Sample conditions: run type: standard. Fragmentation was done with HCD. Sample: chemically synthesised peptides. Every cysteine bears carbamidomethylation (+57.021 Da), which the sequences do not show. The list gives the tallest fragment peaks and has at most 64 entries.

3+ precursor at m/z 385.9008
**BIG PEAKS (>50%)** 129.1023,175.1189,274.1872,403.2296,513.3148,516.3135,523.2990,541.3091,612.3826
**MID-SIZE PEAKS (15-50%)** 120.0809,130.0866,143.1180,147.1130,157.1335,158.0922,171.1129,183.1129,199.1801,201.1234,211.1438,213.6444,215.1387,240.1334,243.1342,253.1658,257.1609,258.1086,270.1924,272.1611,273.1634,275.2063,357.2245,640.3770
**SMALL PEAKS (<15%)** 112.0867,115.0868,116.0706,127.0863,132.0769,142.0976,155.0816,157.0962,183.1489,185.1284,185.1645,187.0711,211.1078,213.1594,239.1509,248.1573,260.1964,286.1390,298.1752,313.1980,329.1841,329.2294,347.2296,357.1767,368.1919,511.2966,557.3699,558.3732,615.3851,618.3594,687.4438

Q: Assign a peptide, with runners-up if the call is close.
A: LRSPSVLEVR
Chance of being right: 0.99

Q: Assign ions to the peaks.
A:
274.1872 y2
516.3135 y4
403.2296 y3
541.3091 b5
175.1189 y1
612.3826 a6
513.3148 a5
523.2990 b5-H2O
253.1658 b2-NH3
158.0922 y1-NH3
357.2245 b3
270.1924 b2
257.1609 y2-NH3
243.1342 LE internal
215.1387 LE-CO internal
640.3770 b6
329.2294 a3
615.3851 y5
185.1645 VL-CO internal
127.0863 b2-NH3^2+
213.1594 VL internal
112.0867 immonium R-NH3

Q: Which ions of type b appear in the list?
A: b2, b3, b5 and b6.

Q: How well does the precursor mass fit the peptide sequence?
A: We calculate m/z 385.8997, so the error is +2.9 ppm.